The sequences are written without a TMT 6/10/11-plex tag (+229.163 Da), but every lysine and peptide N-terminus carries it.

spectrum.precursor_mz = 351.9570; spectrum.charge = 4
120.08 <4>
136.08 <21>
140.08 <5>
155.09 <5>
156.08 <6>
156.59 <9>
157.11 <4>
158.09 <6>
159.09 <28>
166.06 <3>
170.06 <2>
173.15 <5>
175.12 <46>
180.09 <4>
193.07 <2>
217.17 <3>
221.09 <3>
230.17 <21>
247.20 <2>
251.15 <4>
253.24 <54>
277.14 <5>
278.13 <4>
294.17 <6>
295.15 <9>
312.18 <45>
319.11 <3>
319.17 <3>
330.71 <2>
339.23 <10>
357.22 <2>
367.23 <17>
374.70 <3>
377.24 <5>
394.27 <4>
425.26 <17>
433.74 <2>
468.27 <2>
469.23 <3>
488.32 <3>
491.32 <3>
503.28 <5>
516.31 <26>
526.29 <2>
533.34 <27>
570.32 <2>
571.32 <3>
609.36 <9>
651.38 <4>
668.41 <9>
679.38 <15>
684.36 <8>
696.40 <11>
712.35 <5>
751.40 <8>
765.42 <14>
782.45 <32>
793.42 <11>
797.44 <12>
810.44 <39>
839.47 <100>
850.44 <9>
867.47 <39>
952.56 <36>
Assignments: 175.12 -> y1 +R | 312.18 -> y2 +H | 156.59 -> y2^2 | 425.26 -> y3 +I | 377.24 -> b1 +F | 533.34 -> b2 +R | 696.40 -> b3 +Y | 810.44 -> b4 +N | 867.47 -> b5 +G | 157.11 -> y1-H2O | 158.09 -> y1-NH3 | 294.17 -> y2-H2O | 295.15 -> y2-NH3 | 516.31 -> b2-NH3 | 679.38 -> b3-NH3 | 793.42 -> b4-NH3 | 850.44 -> b5-NH3 | 668.41 -> a3 | 782.45 -> a4 | 839.47 -> a5 | 251.15 -> internal IH | 120.08 -> imm(F) | 136.08 -> imm(Y) | 230.17 -> cleaved tag
Likeliest peptide: FRYNGLIHR
How sure: 0.99
Lower-ranked matches: none
Modified residues: only the fixed ones
Formula: C62[13C]4H102N19[15N]O14
Intensity explained: 64%
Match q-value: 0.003
Measured neutral mass: 1403.799 Da
Cleavage: one end was not made by the enzyme
Order taken from the database: none

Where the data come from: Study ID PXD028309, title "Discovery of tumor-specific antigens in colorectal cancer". The sample material stems from Homo sapiens. The digestion used trypsin. Instrument: Orbitrap Exploris 480.